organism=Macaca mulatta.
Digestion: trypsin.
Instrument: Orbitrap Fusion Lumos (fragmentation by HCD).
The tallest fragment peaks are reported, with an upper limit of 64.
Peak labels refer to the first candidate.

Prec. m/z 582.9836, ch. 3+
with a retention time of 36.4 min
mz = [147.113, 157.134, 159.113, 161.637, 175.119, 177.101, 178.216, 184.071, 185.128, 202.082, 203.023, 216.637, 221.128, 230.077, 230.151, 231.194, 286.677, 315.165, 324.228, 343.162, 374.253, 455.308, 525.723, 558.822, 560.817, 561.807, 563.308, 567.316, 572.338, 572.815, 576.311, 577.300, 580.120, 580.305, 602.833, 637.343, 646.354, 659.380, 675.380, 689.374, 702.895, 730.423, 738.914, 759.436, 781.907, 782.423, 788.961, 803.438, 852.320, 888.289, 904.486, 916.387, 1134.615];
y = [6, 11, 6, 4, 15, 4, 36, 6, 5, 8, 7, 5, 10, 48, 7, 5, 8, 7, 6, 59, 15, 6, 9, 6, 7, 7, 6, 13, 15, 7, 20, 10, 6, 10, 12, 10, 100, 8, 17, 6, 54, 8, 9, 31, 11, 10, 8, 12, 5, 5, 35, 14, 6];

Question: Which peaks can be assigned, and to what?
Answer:
175.119 → y_1 +R
374.253 → y_3 +AK
576.311 → y_5 +SD
675.380 → y_6 +V
803.438 → y_7 +Q
904.486 → y_8 +T
567.316 → y_10++ +TK
602.833 → y_11++ +A
646.354 → y_12++ +S
702.895 → y_13++ +I
759.436 → y_14++ +L
230.077 → b_2 +ND
343.162 → b_3 +L
637.343 → y_12-H2O++
202.082 → a_2
315.165 → a_3
230.151 → TK internal

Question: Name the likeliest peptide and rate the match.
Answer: NDLISATKTQVSDAKR
Match probability: 0.99